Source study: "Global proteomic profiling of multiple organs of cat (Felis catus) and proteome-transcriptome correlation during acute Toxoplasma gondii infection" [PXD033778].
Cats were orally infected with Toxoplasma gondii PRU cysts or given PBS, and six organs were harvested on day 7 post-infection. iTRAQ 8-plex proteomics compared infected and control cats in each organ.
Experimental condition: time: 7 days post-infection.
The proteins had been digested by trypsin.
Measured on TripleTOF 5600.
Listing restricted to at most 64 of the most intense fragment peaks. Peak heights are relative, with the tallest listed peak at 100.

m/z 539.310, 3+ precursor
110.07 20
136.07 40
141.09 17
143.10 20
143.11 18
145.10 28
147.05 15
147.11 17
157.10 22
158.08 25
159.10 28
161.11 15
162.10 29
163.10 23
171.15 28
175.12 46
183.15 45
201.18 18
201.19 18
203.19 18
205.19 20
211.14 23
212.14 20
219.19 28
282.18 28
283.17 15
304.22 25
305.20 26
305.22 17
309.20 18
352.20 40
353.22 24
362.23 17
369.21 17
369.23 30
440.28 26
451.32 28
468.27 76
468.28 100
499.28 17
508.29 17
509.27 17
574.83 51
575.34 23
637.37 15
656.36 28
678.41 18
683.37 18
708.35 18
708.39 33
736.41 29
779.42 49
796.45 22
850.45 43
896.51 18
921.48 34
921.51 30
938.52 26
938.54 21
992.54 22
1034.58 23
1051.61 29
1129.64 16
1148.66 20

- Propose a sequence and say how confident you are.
  (+304.21)-YPLAAAAERPPR, 99%

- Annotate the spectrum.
  - 468.28: b1
- 574.83: y11^2
- 779.42: y7-17
- 175.12: y1
- 850.45: y8-17
- 136.07: Imm-Y
- 352.20: y3-17
- 921.48: y9-17
- 708.39: y6-17
- 369.23: y3
- 1051.61: y10
- 282.18: internal PLA
- 440.28: a1
- 938.52: y9
- 353.22: internal PLAA
- 1034.58: y10-17
- 796.45: y7
- 1148.66: y11
- 678.41: b3
- 508.29: y4-17

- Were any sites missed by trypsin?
  Missed cleavages: none.

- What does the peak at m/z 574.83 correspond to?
  The ion y11^2 accounts for m/z 574.83: the last 11 residues (PLAAAAERPPR), charge 2+.

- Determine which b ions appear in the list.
  b1 and b3.

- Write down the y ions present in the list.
  y1, y3, y7, y9, y10 and y11.